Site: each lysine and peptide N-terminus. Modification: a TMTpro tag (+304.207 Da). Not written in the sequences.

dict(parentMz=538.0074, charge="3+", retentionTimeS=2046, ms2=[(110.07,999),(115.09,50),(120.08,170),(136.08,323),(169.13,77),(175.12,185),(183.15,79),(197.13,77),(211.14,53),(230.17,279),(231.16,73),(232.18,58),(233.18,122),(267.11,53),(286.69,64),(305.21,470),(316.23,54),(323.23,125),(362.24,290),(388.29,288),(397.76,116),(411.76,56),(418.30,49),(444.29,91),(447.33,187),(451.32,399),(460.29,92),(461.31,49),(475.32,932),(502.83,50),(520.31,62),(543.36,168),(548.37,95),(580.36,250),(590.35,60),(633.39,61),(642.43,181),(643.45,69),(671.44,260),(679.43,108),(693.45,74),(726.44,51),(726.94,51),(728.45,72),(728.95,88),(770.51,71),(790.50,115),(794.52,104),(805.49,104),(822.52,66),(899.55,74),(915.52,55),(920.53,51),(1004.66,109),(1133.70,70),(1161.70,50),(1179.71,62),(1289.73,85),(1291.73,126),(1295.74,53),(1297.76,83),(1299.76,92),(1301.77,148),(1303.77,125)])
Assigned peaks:
- y1 +K, 451.32
- y2 +E, 580.36
- y3 +L, 693.45
- y4 +P, 790.50
- b1^2 +R, 231.16
- b4 +VVY, 822.52
- b4^2, 411.76
- b5^2 +P, 460.29
- b7 +LE, 1161.70
- b2-NH3, 543.36
- b3-NH3, 642.43
- b4-NH3, 805.49
- a4, 794.52
- a7, 1133.70
- imm Y, 136.08
- cleaved tag, 305.21
Candidate: RVVYPLEK
Posterior probability: 0.99
Other possibilities: none
PTMs: only the fixed ones | Share of listed intensity explained: 28% | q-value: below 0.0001 | From protein: H/ACA ribonucleoprotein complex subunit DKC1 (DKC1, O60832)

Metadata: The specimen is from Homo sapiens. Conditions of this sample: strain: LNCaP; material: nuclear lysate. Protease for the digest: trypsin. Setup: Orbitrap Exploris 480, HCD.